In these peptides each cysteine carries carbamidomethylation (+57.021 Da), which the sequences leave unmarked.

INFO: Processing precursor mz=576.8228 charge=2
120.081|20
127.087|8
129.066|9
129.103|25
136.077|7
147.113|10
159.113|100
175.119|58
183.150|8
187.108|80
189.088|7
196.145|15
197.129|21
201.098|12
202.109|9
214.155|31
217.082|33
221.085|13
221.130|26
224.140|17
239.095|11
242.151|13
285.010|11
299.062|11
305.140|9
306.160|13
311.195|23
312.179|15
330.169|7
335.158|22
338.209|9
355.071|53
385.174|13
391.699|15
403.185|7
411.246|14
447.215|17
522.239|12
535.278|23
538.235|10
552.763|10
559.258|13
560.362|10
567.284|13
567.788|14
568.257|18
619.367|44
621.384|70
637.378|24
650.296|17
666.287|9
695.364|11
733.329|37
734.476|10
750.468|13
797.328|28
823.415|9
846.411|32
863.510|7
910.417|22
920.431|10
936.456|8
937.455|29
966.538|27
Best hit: SVSELP(+15.99)IVHR (very weak, 35%) / other (moderate, 65%)
Precursor neutral mass: 1151.631 Da
Labelled peaks:
159.113: a2
187.108: b2
175.119: y1
966.538: y8
637.378: y5
312.179: y2
411.246: y3
385.174: b4-H2O
750.468: y6
330.169: int SEL
403.185: b4

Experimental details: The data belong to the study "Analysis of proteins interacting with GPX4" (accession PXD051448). Derived from Homo sapiens. Cells lysed in NP40 buffer with protease/phosphatase inhibitors; 250 µg lysate incubated with anti-Flag magnetic beads, washed, bound proteins resolved by SDS-PAGE; LC-MS/MS on LTQ Orbitrap. Sample details: strain: A375; material: cell lysate; genotype: empty vector; extract: anti-Flag immunoprecipitation. The peptides come from proteins digested with trypsin. Fragmentation was carried out by HCD, with LTQ Orbitrap as the instrument.